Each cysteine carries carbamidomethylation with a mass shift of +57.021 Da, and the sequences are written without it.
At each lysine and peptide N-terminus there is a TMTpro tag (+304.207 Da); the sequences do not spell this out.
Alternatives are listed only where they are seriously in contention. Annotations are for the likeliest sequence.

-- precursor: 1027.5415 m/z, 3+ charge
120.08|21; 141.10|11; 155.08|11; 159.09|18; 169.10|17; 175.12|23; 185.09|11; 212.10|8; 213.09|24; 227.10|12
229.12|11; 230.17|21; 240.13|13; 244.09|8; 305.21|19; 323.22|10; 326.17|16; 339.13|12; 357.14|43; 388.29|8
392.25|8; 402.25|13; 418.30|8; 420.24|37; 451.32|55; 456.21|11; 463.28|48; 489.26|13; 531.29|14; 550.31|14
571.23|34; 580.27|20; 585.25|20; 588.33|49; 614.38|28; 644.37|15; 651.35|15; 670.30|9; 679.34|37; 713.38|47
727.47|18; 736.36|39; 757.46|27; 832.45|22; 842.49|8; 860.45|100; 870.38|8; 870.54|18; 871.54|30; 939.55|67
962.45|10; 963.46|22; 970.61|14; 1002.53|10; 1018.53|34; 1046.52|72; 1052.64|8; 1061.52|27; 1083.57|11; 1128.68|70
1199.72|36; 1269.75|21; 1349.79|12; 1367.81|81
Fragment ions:
y1 +K 451.32
y2 +Y 614.38
y3 +I 727.47
y4 +D 842.49
y5 +P 939.55
y6 +L 1052.64
b1 +S 392.25
b3 +GT 550.31
b4 +Y 713.38
b5 +F 860.45
b6 +W 1046.52
a5 832.45
a6 1018.53
int. LPD 326.17
int. PGSD 357.14
int. PGSDV 456.21
int. PGSDVE 585.25
immonium F 120.08
immonium W 159.09
tag ion 305.21
Best match: SGTYFWPGSDVEIDGILPDIYK
Reliability: 0.99
Mods: only the fixed ones; Chemical formula: C132[13C]14H216N26[15N]4O42; Matched intensity: 40%; Backbone bonds with an ion: 11 of 21; Source protein: Ectonucleotide pyrophosphatase/phosphodiesterase family member 1 (Enpp1, P06802); Species: Mus musculus; Neutral mass: 3079.603 Da; Residues whose order the peaks leave open: G2-T3, P7-I16

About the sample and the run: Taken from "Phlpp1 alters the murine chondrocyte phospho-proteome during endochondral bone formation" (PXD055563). Organism(s): Mus musculus. Recorded for this sample: material: chondrocytes; extract: total protein (unenriched); fraction: 06. The protease here was trypsin. What were the spectra measured on? Orbitrap Fusion Lumos.